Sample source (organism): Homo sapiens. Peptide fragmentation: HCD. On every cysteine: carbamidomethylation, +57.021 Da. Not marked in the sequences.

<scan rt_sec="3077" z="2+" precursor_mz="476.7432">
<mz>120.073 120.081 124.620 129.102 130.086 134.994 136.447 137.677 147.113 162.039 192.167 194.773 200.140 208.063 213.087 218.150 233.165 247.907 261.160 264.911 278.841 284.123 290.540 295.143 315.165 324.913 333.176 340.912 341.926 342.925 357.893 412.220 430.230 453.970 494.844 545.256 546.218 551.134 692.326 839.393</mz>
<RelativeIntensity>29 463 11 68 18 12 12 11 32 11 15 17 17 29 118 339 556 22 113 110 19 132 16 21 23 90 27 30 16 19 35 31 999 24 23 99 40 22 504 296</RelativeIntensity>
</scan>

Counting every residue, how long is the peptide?
8 amino acid residues.

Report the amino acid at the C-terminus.
K, lysine.

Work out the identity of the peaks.
147.113 [y1+], 218.150 [y2+], 333.176 [y3+], 430.230 [y4+], 545.256 [y5+], 692.326 [y6+], 839.393 [y7+], 261.160 [b2+], 129.102 [y1-H2O+], 130.086 [y1-NH3+], 200.140 [y2-H2O+], 315.165 [y3-H2O+], 412.220 [y4-H2O+], 233.165 [a2+], 213.087 [int. DP], 284.123 [int. PDA], 295.143 [int. FF], 120.081 [Imm-F]

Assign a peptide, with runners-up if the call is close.
IFFDPDAK, probability 99%

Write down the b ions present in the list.
b2.

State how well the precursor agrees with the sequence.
+1.7 ppm, based on a calculated m/z of 476.7424.

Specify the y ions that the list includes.
y1, y2, y3, y4, y5, y6 and y7.